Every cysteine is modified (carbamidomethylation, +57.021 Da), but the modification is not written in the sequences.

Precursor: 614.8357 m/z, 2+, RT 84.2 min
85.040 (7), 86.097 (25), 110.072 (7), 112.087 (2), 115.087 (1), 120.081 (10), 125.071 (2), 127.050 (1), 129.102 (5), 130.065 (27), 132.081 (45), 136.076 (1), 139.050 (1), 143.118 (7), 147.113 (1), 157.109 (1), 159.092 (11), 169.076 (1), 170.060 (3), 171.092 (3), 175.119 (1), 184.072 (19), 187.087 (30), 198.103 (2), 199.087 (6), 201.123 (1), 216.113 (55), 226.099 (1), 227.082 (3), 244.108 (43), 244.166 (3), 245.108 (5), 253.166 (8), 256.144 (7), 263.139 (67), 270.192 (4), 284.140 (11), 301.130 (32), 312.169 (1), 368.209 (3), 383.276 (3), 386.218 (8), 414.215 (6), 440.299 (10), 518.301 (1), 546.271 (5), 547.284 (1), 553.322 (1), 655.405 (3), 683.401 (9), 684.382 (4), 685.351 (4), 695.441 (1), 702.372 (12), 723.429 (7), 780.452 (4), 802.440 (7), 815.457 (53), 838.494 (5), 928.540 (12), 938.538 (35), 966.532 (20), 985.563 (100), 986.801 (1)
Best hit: GWGIIRPWPF
ID confidence: 0.99
Mods: none
Molecular formula: C63H85N15O11
Error: +1.3 ppm
Explained intensity: 71%
Backbone bonds with an ion: 7 of 9
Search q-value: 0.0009
Taxon: Dreissena polymorpha
Cleavage: one end was not made by the enzyme
Assigned peaks: y2 = 263.139, y4 = 546.271, y5 = 702.372, y6 = 815.457, y7 = 928.540, y8 = 985.563, b2 = 244.108, b3 = 301.130, b4 = 414.215, b6 = 683.401, b7 = 780.452, b8 = 966.532, y5-NH3 = 685.351, b2-H2O = 226.099, a2 = 216.113, a4 = 386.218, a6 = 655.405, a8 = 938.538, int. PW-CO = 256.144, int. IR = 270.192, int. PW = 284.140, int. IIR = 383.276, int. GIIR = 440.299, int. IRPW = 553.322, imm. L/I = 86.097, imm. R-NH3 = 112.087, imm. F = 120.081, imm. W = 159.092

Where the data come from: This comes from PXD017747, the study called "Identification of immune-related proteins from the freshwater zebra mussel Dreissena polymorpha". In terms of species, the sample is from Dreissena polymorpha. The digest was prepared with trypsin. Instrument of acquisition: Q Exactive HF.